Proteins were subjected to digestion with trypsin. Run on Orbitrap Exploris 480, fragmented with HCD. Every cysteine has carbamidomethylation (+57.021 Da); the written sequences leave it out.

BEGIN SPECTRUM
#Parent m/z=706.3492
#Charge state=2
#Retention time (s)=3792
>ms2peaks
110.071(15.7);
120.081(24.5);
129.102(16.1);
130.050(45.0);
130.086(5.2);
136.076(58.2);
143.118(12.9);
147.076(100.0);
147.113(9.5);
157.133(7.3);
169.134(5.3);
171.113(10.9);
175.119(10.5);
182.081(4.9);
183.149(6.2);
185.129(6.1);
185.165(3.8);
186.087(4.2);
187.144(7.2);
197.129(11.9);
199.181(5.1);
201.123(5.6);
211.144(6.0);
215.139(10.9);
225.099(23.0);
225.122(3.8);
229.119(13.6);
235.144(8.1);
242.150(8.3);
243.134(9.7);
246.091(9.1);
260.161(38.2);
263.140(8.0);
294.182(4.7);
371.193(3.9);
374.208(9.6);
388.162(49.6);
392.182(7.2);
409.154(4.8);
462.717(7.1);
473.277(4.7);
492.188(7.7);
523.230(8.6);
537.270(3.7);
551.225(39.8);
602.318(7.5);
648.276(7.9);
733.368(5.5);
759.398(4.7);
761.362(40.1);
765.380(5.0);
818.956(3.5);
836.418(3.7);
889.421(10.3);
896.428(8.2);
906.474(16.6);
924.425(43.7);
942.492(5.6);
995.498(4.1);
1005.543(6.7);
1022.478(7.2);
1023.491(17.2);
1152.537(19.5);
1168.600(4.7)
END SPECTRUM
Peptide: SHYYPIYVELQ
ID confidence: confident
Not ruled out: none
Molecular formula: C68H94N14O19
Calculated mass: 1410.6820 Da
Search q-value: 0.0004
Cleavage: one end was not made by the enzyme
Fragment ions:
- 147.08: y1
- 136.08: Imm-Y
- 388.16: b3
- 130.05: y1-17
- 924.43: b7
- 761.36: b6
- 551.23: b4
- 260.16: y2
- 225.10: b2
- 1152.54: b9
- 1023.49: b8
- 110.07: Imm-H
- 229.12: int. VE
- 243.13: y2-17
- 374.21: int. YPI
- 523.23: a4
- 242.15: y2-18
- 896.43: a7
- 235.14: int. YV-28
- 263.14: int. YV
- 648.28: b5
- 602.32: int. PIYVE
- 392.18: int. YVE
- 462.72: b7^2
- 183.15: int. PI-28
- 211.14: int. PI
- 201.12: int. VE-28
- 733.37: a6
- 473.28: int. PIYV
- 995.50: a8
- 371.19: y3-18
- 537.27: int. YYPI